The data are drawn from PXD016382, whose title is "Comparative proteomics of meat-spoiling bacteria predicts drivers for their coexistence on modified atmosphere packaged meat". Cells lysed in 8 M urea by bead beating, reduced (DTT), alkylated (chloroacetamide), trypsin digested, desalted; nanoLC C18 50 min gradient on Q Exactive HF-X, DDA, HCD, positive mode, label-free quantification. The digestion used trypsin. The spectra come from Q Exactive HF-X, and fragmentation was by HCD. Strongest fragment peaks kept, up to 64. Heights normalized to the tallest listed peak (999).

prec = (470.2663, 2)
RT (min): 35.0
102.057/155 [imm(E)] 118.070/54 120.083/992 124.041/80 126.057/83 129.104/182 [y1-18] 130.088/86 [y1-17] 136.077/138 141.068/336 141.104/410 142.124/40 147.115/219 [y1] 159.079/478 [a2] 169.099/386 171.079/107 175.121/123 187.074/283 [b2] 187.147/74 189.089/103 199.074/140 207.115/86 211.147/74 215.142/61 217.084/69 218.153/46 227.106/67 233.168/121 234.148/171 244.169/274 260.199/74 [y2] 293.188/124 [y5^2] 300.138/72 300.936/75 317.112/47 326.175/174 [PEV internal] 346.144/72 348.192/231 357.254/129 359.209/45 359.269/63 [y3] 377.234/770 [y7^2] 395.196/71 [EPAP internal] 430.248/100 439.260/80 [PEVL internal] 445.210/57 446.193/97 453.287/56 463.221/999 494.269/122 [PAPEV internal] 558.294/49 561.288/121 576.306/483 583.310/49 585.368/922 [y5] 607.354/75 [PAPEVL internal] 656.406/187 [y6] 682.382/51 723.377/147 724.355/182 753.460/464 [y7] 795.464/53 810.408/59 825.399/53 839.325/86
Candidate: GEPAPEVLK (99%)
PTMs: none | Calculated mass: 938.5073 Da | Bond coverage: 6 of 8 | Species: Leuconostoc gelidum | Neutral mass: 938.518 Da